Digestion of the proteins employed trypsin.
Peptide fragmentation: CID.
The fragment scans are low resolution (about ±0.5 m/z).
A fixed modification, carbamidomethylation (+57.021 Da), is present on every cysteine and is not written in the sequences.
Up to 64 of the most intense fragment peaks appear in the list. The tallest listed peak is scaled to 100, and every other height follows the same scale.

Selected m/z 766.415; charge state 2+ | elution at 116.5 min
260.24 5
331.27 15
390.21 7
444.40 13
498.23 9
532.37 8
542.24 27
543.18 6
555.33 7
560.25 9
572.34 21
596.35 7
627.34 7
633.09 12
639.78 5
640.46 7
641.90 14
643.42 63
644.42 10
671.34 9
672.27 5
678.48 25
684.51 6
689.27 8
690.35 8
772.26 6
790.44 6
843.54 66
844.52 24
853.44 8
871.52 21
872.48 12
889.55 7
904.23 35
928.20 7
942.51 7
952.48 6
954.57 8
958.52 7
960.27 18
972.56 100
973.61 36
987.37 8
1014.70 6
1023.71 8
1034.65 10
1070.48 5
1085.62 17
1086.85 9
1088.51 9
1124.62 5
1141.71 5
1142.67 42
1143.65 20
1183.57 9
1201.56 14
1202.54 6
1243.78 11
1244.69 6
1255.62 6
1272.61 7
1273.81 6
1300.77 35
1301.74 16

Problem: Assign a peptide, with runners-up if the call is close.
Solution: ACGTGLETVAQIALK
Probability: 0.99
Not ruled out: none

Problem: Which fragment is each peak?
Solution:
y2	260.24
y3	331.27
b4	390.21
y4	444.40
a6	532.37
b6-H2O	542.24
b6-H2O M+1	543.18
y5-NH3	555.33
b6	560.25
y5	572.34
y13-H2O^2	641.90
y6	643.42
y6 M+1	644.42
b7-H2O	671.34
b7	689.27
b8-H2O	772.26
b8	790.44
y8	843.54
y8 M+1	844.52
b9	889.55
b10-H2O	942.51
y9-H2O	954.57
y9	972.56
y9 M+1	973.61
b11-H2O	1070.48
y10	1085.62
b11	1088.51
y11-H2O	1124.62
y11	1142.67
y11 M+1	1143.65
b12-H2O	1183.57
b12	1201.56
b12 M+1	1202.54
y12	1243.78
b13-NH3	1255.62
b13	1272.61
b13 M+1	1273.81
y13	1300.77
y13 M+1	1301.74

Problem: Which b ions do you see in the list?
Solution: b4, b6, b7, b8, b9, b11, b12 and b13.

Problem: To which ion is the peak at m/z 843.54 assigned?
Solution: The ion at m/z 843.54 is y8, corresponding to the last 8 residues (TVAQIALK), charge 1+.

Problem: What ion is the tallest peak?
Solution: m/z 972.56 is identified as y9, representing the last 9 residues (ETVAQIALK), charge 1+.

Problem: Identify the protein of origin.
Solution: Acetyl-CoA acetyltransferase (B9G79_08785, A0A1Z3N869, Bdellovibrio bacteriovorus), residues 93 to 107.